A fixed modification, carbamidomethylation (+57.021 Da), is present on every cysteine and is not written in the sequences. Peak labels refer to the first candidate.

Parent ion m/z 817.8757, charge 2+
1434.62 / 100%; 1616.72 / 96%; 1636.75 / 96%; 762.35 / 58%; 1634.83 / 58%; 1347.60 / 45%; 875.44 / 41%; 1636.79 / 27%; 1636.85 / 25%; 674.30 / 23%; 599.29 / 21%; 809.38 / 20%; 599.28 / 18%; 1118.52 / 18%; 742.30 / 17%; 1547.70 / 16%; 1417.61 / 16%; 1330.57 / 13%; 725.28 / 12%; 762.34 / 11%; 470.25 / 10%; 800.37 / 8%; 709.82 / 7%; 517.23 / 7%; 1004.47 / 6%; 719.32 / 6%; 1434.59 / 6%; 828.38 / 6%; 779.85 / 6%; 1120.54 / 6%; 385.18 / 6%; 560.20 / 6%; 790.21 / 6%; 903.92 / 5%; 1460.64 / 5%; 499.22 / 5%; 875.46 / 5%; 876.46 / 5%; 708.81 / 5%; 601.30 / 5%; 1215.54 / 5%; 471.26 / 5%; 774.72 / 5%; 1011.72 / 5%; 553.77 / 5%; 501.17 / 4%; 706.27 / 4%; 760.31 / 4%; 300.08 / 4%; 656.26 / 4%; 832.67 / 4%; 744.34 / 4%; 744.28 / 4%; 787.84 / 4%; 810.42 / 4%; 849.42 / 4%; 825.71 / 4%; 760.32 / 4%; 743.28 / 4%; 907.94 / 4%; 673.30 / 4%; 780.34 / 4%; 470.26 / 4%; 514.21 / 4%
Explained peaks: 470.25 y4+, 599.29 y5+, 762.35 y6+, 875.44 y7+, 1004.47 y8+, 1118.52 y9+, 1347.60 y11+, 674.30 y11++, 1434.62 y12+, 1547.70 y13+, 517.23 b5+, 760.31 b7+, 1460.64 b13+, 744.34 y6-H2O+, 1215.54 y10-H2O+, 1330.57 y11-NH3+, 1417.61 y12-NH3+, 708.81 y12-H2O++, 499.22 b5-H2O+, 742.30 b7-H2O+, 743.28 b7-NH3+
Candidate: SISNDNELYEGTHR (firm)
Mods: none; Molecular formula: C67H103N21O27; Theoretical neutral mass: 1633.7332 Da; Mass error: +2.2 ppm; Explained intensity: 44%; Cleavages seen: 10 of 13; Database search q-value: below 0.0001; Protein match: Catalase-peroxidase (katG, A0A3M7L902); Location: 688-701; Residues whose order the peaks leave open: N4-D5, G11-H13

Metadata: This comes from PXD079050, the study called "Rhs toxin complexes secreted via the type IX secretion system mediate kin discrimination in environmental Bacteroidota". The sample was sourced from Chryseobacterium nematophagum. Conditions of this sample: material: culture supernatant (secreted proteins); time: overnight culture; extract: TCA precipitation. The peptides result from digestion with trypsin. Spectra from timsTOF HT.